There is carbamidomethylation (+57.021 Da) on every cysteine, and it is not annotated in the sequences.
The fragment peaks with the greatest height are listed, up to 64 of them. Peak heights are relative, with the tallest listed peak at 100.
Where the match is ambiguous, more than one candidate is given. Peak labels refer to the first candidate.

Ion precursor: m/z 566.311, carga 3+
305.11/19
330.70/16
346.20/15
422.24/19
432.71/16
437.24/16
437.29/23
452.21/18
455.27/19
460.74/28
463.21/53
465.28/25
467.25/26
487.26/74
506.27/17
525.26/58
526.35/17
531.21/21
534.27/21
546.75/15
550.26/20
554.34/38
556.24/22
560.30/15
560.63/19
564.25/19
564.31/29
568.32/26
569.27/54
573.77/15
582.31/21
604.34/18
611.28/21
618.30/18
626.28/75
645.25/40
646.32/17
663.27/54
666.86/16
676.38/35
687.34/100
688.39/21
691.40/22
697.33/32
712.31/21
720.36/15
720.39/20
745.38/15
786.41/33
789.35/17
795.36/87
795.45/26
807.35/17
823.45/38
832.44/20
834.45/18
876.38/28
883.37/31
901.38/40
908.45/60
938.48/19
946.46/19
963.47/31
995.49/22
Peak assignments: y4 = 422.24, b4 = 455.27, b5 +V = 554.34, b6 +H = 691.40, b6++ = 346.20, b8++ +ND = 460.74, b9++ +E = 525.26, b12++ +LLG = 666.86, a5 = 526.35, parent-H2O+++ = 560.30, parent-NH3+++ = 560.63
Matches:
#1 RGQIVHNDELLGFAK 90%
Modifications: none | Calculated monoisotopic mass: 1695.9057 Da | Share of listed intensity explained: 14% | Bonds covered: 7 of 14 | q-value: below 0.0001 | Order taken from the database: R1-I4, N7-D8, F13-K15

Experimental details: Taxon: Arabidopsis thaliana. Sample conditions: extract: IgG bead affinity purification, in-gel tryptic digest. Protein digestion was performed with trypsin. Source instrument: maXis.